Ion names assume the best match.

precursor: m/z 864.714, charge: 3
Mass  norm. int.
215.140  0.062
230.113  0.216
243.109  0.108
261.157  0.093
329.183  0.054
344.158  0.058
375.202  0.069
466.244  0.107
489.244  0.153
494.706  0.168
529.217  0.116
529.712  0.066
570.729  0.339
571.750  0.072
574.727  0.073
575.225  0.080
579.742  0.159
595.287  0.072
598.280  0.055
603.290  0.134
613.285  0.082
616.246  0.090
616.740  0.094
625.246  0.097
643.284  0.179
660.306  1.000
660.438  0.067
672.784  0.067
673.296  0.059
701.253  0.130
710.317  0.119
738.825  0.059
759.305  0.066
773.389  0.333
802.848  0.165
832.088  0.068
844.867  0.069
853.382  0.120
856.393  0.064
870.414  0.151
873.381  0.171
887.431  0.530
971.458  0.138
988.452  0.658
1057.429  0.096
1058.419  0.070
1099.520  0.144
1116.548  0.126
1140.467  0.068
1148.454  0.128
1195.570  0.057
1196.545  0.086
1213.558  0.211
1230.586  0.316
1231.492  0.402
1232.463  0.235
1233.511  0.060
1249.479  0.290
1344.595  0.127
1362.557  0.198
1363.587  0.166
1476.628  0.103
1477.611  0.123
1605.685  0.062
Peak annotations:
| m/z | ion |
|---|---|
| 261.16 | y2 |
| 375.20 | y3 |
| 489.24 | y4 |
| 603.29 | y5 |
| 660.31 | y6 |
| 773.39 | y7 |
| 887.43 | y8 |
| 1116.55 | y10 |
| 1230.59 | y11 |
| 230.11 | b2 |
| 329.18 | b3 |
| 466.24 | b4 |
| 595.29 | b5 |
| 710.32 | b6 |
| 873.38 | b7 |
| 494.71 | b8^2 |
| 1148.45 | b9 |
| 574.73 | b9^2 |
| 1249.48 | b10 |
| 625.25 | b10^2 |
| 1362.56 | b11 |
| 1476.63 | b12 |
| 802.85 | b13^2 |
| 643.28 | y6-17 |
| 870.41 | y8-17 |
| 971.46 | y9-17 |
| 1099.52 | y10-17 |
| 1213.56 | y11-17 |
| 1231.49 | b10-18 |
| 1232.46 | b10-17 |
| 616.25 | b10-18^2 |
| 616.74 | b10-17^2 |
| 672.78 | b11-18^2 |
| 215.14 | internal TL |
| 243.11 | internal NQ |
| 344.16 | internal NQT |
| 575.23 | b9^2+i |
Top hit: TQVHEDYDC(+57.02)TLNQTNIGNNNNK (99%)
Molecular formula: C104H162N34O42S
Matched intensity: 68%
Backbone bonds with an ion: 19 of 21
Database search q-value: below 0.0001
Organism: Cricetulus griseus
Neutral mass: 2591.120 Da
Order taken from the database: T1-Q2, N21-K22

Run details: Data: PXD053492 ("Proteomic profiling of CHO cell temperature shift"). The analysed material came from Cricetulus griseus. Sample conditions: strain: CHO-K1 (monoclonal antibody producing); material: cells; medium: SFM-II; treatment: temperature shift to 31 °C. Protein cleavage by trypsin. Fragment spectra were generated by HCD and measured on Orbitrap Eclipse.